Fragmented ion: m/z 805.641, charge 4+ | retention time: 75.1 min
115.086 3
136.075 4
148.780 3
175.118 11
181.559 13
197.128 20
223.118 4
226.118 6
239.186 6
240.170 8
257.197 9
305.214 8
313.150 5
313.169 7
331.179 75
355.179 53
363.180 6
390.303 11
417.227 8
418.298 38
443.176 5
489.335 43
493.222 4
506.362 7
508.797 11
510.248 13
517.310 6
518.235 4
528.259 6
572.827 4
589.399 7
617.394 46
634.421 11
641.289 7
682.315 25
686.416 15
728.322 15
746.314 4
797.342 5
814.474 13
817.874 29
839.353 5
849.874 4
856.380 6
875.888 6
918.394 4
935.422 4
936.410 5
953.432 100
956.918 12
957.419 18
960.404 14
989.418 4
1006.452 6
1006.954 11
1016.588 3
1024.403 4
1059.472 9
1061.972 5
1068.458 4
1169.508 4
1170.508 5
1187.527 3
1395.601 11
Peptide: [+304.2071]-VRLAQC[+57.0215]QVYDMRPETDPQSMFGMR
Confidence: 0.90
Also possible: n/a
Mods: a TMTpro tag on the N-terminus and carbamidomethylation on C6
Elemental formula: C130[13C]7H220N38[15N]2O41S4
Calculated mass: 3218.5418 Da
Backbone bonds with an ion: 10 of 23
From protein: Nuclear pore complex protein Nup205 (NUP205, Q92621)
Specificity: one end was not made by the enzyme
Residues whose order the peaks leave open: V1-R12, P13-E14, G22-M23
Assignments:
m/z 136.08: imm. Y
m/z 175.12: y1
m/z 305.21: cleaved tag
m/z 313.15: internal-PQS
m/z 363.18: y3
m/z 443.18: internal-PETD
m/z 493.22: y4-NH3
m/z 510.25: y4
m/z 641.29: y5
m/z 728.32: y6
m/z 839.35: y7-NH3
m/z 856.38: y7
m/z 935.42: y8-H2O
m/z 936.41: y8-NH3
m/z 953.43: y8
m/z 1068.46: y9
m/z 1169.51: y10
m/z 1170.51: y10 13C
m/z 1395.60: y12

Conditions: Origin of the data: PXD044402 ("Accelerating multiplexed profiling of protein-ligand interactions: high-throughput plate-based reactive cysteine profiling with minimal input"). The sample comes from Homo sapiens. Recorded for this sample: strain: HEK293T; material: cell lysate; extract: DBIA-labelled cysteine peptides, streptavidin enrichment. Cleaved with trypsin. Recorded with HCD fragmentation (instrument: Orbitrap Eclipse).